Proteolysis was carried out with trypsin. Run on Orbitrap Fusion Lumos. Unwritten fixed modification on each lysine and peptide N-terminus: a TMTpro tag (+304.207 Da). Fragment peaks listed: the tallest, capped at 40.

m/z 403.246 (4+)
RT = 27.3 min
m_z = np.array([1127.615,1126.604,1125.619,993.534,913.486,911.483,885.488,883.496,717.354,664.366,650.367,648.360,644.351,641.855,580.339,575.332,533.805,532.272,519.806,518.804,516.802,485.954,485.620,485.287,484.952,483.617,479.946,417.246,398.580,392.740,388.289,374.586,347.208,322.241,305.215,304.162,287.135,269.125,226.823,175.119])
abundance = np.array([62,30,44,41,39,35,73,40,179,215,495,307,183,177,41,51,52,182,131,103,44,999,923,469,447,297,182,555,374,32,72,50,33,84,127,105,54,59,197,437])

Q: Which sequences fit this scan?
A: RKGQDIER
Confidence: firm

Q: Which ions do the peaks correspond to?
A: 175.119: y1+; 287.135: y2-NH3+; 304.162: y2+; 305.215: tag ion; 398.580: b5+++; 417.246: y3+; 532.272: y4+; 575.332: y7++; 717.354: y6+

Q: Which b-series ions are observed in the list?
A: b5.

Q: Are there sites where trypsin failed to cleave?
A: Missed sites: 2, after R1 and K2.

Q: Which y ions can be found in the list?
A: y1, y2, y3, y4, y6 and y7.